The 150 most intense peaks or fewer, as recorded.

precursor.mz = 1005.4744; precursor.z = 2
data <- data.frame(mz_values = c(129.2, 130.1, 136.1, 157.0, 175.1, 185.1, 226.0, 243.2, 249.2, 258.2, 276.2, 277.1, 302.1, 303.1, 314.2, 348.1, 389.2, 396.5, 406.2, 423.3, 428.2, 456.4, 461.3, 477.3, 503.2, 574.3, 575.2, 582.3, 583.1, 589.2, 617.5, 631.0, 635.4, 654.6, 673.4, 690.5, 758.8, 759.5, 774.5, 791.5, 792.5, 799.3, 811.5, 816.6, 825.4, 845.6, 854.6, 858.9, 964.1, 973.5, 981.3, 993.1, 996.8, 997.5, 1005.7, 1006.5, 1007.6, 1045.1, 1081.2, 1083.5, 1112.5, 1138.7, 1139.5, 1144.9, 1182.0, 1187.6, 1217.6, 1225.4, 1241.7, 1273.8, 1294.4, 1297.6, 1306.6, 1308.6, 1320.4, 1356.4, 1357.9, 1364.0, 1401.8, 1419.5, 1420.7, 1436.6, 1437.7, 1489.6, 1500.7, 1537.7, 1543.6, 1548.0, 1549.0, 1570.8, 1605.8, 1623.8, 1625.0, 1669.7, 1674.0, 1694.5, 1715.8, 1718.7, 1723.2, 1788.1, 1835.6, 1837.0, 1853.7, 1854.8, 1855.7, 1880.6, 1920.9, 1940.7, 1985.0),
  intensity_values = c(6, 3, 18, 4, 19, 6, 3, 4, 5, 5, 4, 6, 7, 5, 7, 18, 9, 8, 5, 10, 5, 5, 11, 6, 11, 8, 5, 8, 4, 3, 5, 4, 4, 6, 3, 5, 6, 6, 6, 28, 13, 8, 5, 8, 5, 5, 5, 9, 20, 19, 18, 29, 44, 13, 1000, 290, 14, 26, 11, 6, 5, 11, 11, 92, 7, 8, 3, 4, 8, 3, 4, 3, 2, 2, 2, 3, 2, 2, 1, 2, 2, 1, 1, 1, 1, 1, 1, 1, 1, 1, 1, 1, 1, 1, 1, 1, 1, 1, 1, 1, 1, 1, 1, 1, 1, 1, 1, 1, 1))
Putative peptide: (ac)-AMGSGGAGSEQEDTVLFRR
Assignment confidence: 0.99
Mods: acetylation on the N-terminus
Monoisotopic mass: 2008.9273 Da
Error: +3.5 ppm
Explained intensity: 9%
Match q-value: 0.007
From protein: Survival motor neuron protein (Smn1, P97801)
Protein positions: 2-20
Protein's organism: Mus musculus
Neutral mass: 2008.934 Da
Stretches of unproven order: A1-G3, G8-E10, Q11-D13, T14-R18
Ion assignments: 175.1 is y1 +R; 791.5 is y6; 582.3 is y9(2+) +QED; 811.5 is y15(2+); 302.1 is b3 +(ac)-AMG; 389.2 is b4 +S; 503.2 is b6 +GG; 574.3 is b7 +A; 157.0 is y1-H2O; 314.2 is y2-NH3; 461.3 is y3-NH3; 673.4 is y5-NH3; 428.2 is b5-H2O; 996.8 is parent-H2O(2+); 792.5 is y6+i

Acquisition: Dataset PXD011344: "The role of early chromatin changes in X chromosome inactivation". The material is from Mus musculus. The sample: strain: TX1072 female embryonic stem cell line or derived clone; material: embryonic stem cell nuclear extract; extract: anti-FLAG immunoprecipitation, on-bead digest. Digestion was done with trypsin. Spectra were acquired by HCD fragmentation; the instrument was Orbitrap Fusion. Fragment tolerance: 0.5 m/z.